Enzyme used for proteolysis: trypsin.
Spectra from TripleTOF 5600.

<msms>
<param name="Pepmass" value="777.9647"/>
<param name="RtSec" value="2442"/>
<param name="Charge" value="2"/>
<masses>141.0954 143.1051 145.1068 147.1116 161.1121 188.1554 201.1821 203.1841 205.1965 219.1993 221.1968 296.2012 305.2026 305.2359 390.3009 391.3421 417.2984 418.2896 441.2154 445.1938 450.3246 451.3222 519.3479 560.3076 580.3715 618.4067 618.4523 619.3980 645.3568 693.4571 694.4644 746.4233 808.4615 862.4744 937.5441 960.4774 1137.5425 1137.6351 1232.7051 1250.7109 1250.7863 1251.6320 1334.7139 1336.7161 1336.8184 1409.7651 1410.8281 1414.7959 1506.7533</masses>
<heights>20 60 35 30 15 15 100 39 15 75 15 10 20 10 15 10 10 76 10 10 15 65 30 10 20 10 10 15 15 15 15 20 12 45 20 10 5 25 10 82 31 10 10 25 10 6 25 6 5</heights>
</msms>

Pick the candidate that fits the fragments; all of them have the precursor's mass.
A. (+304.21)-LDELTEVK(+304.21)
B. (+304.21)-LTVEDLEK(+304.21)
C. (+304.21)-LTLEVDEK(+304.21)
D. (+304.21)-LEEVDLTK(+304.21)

(+304.21)-LTVEDLEK(+304.21), candidate B. Match counts for b and y ions: 3 for A, 9 for B, 5 for C and 3 for D.

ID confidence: confident, 99%
Fragment matches:
451.3222: y1 +K(+304.21)
580.3715: y2 +E
693.4571: y3 +L
808.4615: y4 +D
1137.6351: y7 +TVE
418.2896: b1 +(+304.21)-L
519.3479: b2 +T
618.4067: b3 +V
862.4744: b5 +ED
560.3076: y7-18^2+
390.3009: a1
445.1938: internal TVED